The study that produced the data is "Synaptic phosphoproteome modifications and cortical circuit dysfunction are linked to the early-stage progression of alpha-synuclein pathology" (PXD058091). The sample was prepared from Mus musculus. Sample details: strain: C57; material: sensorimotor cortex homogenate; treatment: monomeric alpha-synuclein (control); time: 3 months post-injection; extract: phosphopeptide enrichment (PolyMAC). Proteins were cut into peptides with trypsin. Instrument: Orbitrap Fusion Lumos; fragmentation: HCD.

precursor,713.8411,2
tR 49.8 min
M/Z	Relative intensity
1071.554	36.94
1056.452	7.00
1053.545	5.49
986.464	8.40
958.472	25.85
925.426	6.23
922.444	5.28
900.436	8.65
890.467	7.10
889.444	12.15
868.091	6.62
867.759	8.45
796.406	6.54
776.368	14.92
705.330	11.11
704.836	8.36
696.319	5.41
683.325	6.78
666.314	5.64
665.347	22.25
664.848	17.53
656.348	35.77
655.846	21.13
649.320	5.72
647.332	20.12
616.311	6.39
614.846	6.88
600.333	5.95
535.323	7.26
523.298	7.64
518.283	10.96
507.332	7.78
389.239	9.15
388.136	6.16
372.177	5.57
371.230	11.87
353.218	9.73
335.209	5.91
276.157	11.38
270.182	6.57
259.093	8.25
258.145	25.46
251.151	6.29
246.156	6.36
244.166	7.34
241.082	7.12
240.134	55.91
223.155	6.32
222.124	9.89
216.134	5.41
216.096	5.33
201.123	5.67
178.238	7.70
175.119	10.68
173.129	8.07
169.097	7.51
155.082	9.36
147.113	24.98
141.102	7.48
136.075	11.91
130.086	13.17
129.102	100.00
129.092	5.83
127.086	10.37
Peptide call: EKLS(ph)IEEELEK (secure)
Formula: C58H100N13O26P; Intensity explained: 61%; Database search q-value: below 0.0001
Fragment ions:
mz,ion
129.102,y1-H2O+
130.086,y1-NH3+
147.113,y1+
240.134,b2-H2O+
241.082,int EE-H2O
258.145,b2+
259.093,int EE
276.157,y2+
353.218,b3-H2O+
371.230,b3+
372.177,int IEE
388.136,int EEE
389.239,y3+
518.283,y4+
600.333,y10-H3PO4++
647.332,y5+
649.320,y10++
664.848,p-H3PO4++
665.347,p-H3PO4++ iso1
704.836,p-H2O++
705.330,p-NH3++
776.368,y6+
889.444,y7+
958.472,y8-H3PO4+
1053.545,b9-H3PO4+
1056.452,y8+
1071.554,y9-H3PO4+